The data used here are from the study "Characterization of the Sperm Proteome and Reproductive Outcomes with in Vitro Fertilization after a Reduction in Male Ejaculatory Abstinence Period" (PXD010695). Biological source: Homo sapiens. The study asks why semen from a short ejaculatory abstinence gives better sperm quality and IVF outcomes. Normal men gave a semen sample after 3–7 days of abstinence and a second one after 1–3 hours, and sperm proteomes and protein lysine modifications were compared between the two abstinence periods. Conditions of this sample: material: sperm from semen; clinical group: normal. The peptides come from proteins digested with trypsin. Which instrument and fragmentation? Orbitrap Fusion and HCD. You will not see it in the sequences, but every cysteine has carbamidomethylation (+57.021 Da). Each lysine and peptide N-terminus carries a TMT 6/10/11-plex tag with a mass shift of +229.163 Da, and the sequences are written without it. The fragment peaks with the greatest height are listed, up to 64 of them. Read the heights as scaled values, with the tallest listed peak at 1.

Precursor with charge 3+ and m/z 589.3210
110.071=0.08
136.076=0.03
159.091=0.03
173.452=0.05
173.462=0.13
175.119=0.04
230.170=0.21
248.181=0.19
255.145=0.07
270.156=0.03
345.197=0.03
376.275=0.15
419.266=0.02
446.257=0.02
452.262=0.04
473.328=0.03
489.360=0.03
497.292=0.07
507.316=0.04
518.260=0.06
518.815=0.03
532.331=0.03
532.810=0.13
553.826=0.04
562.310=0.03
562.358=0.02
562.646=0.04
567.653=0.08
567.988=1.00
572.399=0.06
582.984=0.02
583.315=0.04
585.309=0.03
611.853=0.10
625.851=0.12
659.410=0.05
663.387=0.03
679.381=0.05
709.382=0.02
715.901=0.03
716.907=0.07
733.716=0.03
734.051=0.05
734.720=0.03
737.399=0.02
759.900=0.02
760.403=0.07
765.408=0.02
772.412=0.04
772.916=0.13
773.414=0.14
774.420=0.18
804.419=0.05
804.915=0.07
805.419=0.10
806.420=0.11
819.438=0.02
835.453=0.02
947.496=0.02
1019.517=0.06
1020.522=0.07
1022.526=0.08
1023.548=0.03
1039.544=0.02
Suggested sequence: DKYQAWPM(+15.99)PR (0.90)
Formula: C75[13C]8H126N18[15N]2O20S
Calculated mass: 1764.9387 Da
Mass error: +1.4 ppm
Intensity explained: 38%
Bonds covered: 5 of 9
Protein's organism: Homo sapiens
Measured neutral mass: 1764.941 Da
Residues whose order the peaks leave open: K2-Q4, P7-P9
Peak identities: 567.988 [parent-CH4SO^3] | 230.170 [whole tag] | 532.810 [b5^2] | 625.851 [b6^2] | 255.145 [y2-NH3] | 497.292 [b4^2] | 452.262 [y4-CH4SO] | 175.119 [y1] | 583.315 [parent-H2O^3] | 136.076 [Y immonium] | 345.197 [b1] | 159.091 [W immonium] | 709.382 [y6-CH4SO]